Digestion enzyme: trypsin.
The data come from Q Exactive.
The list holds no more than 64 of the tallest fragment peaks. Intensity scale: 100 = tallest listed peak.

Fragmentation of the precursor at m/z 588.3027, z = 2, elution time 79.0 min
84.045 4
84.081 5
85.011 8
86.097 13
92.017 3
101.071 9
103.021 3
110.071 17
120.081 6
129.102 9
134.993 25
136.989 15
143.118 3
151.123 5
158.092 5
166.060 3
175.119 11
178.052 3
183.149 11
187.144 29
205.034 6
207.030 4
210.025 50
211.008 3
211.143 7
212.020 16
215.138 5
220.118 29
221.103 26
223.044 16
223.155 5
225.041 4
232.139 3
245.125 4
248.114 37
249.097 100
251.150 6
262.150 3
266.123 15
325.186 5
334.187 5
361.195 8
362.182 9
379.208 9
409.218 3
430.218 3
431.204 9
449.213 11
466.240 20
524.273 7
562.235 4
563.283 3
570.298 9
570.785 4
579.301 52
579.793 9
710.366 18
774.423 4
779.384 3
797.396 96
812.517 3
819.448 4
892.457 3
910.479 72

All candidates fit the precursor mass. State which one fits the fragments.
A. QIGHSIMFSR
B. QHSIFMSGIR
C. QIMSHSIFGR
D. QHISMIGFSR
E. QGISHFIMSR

D - QHISMIGFSR.

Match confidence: very strong
Explained peaks:
b2-NH3	249.10
y7	797.40
y8	910.48
p-H2O++	579.30
b2-H2O	248.11
b4	466.24
b6	710.37
H immonium	110.07
b2	266.12
L/I immonium	86.10
y1	175.12
b4-NH3	449.21
b3	379.21
a1	101.07
b3-NH3	362.18
p-NH3++	579.79
b3-H2O	361.20
y9++	524.27
HI internal	251.15
F immonium	120.08
HI-CO internal	223.16
y1-NH3	158.09
y2-NH3	245.13
Q-NH3 immonium	84.05
y2	262.15
y3	409.22
y7-H2O	779.38